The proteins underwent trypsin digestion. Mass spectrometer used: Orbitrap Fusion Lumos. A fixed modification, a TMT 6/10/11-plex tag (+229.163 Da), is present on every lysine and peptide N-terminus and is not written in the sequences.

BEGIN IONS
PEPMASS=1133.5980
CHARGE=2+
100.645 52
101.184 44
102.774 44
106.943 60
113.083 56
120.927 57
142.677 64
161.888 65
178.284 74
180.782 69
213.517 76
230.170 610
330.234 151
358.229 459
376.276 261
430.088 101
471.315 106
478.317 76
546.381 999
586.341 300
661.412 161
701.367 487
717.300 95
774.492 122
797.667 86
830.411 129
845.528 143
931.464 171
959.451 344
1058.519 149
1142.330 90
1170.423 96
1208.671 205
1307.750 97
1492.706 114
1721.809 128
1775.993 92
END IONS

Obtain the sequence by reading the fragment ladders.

A precursor at m/z 1133.5980 with charge 2+ means a neutral mass of 2265.181 Da.

y series from the C-terminal end, starting value H2O + H+ (19.018):
y1 376.276: +357.258 = K(+229.16)
y3 546.381: +170.105 = a gap that could be A + V, or G + L/I
y4 661.412: +115.031 = D
y5 774.492: +113.080 = L/I
y6 845.528: +71.036 = A
y? 1208.671: +363.143 = a gap of unknown composition
y? 1307.750: +99.079 = V
The gap from the last y ion to the whole peptide (MH+) is 958.44, which corresponds to a gap of unknown composition

From a start of one proton (1.007), the b ions read from the N-terminal end:
b1 358.229: +357.222 = Q with the terminal +229.16
b2 471.315: +113.086 = L/I
b3 586.341: +115.026 = D
b4 701.367: +115.026 = D
b5 830.411: +129.044 = E
b6 959.451: +129.040 = E
b7 1058.519: +99.068 = V
b? 1492.706: +434.187 = a gap of unknown composition

Sequence with mass gaps: QLDDEEV<363.143>ALD<170.105>K. L stands for leucine or isoleucine, which have the same mass.

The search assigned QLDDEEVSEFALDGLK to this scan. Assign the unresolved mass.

363.143: SEF, 363.143 by calculation
170.105: GL, 170.106 by calculation
The peptide's calculated mass is 2265.178 Da.

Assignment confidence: 0.99
Annotated peaks: [(376.276, "y1 +K"), (546.381, "y3 +GL"), (661.412, "y4 +D"), (774.492, "y5 +L"), (845.528, "y6 +A"), (1208.671, "y9 +SEF"), (1307.750, "y10 +V"), (358.229, "b1 +Q"), (471.315, "b2 +L"), (586.341, "b3 +D"), (701.367, "b4 +D"), (830.411, "b5 +E"), (959.451, "b6 +E"), (1058.519, "b7 +V"), (1492.706, "b11"), (330.234, "a1"), (230.170, "tag ion")]